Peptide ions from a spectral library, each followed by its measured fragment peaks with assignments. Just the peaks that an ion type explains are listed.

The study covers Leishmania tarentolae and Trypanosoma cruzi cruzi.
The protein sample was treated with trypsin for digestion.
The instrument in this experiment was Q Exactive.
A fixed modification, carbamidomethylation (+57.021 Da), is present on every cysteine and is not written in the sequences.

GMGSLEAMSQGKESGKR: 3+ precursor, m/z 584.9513
161.075 52 a2+
175.120 23 y1+
189.070 27 b2+
246.091 11 b3+
314.173 7 int(LEA)
315.110 5 b4-H2O+
447.269 11 y4+
488.763 25 y9++
545.769 5 y10-NH3++
554.283 22 y10++
576.308 16 y5+
589.802 50 y11++
645.314 19 y12-H2O++
654.322 58 y12++
704.413 5 y6+
710.867 28 y13++
754.381 16 y14++
761.431 30 y7+
773.891 15 y15-H2O++
782.893 100 y15++
889.493 11 y8+
976.516 48 y9+
1107.561 26 y10+
1178.598 19 y11+
Certainty: 99%

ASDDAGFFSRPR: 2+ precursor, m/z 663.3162
112.087 4 immonium R-NH3
120.081 4 immonium F
131.081 7 a2+
159.076 10 b2+
175.119 9 y1+
203.066 4 int(SD)
255.144 3 y2-NH3+
256.094 6 b3-H2O+
272.172 17 y2+
274.103 4 b3+
318.094 8 int(SDD)
389.131 12 b4+
405.225 7 y6++
433.736 11 y7++
460.251 3 y8-H2O++
469.254 100 y8++
498.279 8 y4-NH3+
515.309 4 y4+
526.768 66 y9++
584.279 10 y10++
627.798 7 y11++
645.347 16 y5-NH3+
654.312 24 p-H2O++
849.435 18 y7-NH3+
866.461 12 y7+
920.464 6 y8-NH3+
1035.504 5 y9-NH3+
1052.517 4 y9+
1054.458 8 b10+
Certainty: 99%